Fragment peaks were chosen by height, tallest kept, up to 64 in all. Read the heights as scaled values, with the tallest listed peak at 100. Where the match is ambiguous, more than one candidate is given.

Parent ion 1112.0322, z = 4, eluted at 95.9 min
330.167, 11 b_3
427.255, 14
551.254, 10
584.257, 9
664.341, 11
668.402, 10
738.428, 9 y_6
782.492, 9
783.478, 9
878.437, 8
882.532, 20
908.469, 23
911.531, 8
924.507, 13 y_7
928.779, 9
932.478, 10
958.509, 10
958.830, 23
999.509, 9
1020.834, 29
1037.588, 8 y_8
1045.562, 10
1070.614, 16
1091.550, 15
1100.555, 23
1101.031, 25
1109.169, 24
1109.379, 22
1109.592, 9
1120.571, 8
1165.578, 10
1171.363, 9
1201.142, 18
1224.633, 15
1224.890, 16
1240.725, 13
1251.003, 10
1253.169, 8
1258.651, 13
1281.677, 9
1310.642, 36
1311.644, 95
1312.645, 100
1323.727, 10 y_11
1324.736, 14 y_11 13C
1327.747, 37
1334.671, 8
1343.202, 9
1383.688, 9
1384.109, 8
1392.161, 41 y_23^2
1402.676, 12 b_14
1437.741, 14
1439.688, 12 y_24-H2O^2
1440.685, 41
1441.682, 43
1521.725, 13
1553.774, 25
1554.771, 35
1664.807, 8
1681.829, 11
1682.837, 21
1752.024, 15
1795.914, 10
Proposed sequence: TDLLLDSESQGSGVFLPELDEPEYC[Propionamide]NAQNTALWELHALR (toss-up, 60%)

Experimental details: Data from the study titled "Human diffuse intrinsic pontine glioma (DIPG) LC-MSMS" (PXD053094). Source species: Homo sapiens. Proteins were cut into peptides with trypsin. Instrument: Q Exactive HF (fragmentation by HCD).